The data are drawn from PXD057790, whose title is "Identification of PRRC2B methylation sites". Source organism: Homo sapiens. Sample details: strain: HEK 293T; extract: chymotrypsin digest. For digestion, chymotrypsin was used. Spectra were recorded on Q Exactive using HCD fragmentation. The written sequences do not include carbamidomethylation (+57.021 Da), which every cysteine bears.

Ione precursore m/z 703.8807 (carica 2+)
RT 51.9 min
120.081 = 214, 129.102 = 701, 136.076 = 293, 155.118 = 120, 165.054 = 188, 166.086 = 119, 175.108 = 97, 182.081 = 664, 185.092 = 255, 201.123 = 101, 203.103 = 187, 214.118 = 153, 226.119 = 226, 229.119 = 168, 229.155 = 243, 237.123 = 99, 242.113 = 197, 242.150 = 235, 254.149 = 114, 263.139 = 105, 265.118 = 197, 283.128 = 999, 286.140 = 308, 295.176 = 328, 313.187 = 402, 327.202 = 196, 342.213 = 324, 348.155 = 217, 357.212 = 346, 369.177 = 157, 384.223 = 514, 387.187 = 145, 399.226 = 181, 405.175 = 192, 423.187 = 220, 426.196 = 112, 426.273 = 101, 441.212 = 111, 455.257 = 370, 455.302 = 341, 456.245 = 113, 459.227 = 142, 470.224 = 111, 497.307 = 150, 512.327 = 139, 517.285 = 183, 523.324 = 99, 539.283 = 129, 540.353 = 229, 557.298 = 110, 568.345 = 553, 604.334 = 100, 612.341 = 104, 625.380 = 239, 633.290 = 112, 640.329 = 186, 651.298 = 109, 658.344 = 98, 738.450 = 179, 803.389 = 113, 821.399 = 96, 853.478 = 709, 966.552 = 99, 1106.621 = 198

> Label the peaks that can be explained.
y1 +Y = 182.081 | y2 +T = 283.128 | b2 +[Acetyl]-AK = 242.150 | b3 +A = 313.187 | b4 +A = 384.223 | b5 +A = 455.257 | b6 +I = 568.345 | b8 +GI = 738.450 | b9 +D = 853.478 | b10 +L = 966.552 | y2-H2O = 265.118 | y4-H2O = 423.187 | y6-H2O = 651.298 | y8-H2O = 821.399 | b3-H2O = 295.176 | b12-H2O = 1106.621 | b13-H2O(2+) = 604.334 | a6 = 540.353 | internal TT-CO = 175.108 | internal TT-H2O = 185.092 | internal ID-CO = 201.123 | internal TT = 203.103 | internal AAA = 214.118 | internal ID = 229.119 | internal GID = 286.140 | internal AAAI = 327.202 | internal KAAA = 342.213 | internal DLGT = 387.187 | internal IGID = 399.226 | imm Y = 136.076

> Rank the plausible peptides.
[Acetyl]-AKAAAIGIDLGTTY (prob. 0.99)

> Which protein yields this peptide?
Heat shock 70 kDa protein 1A (HSPA1A, P0DMV8), residues 2 to 15.

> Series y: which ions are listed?
y1 and y2.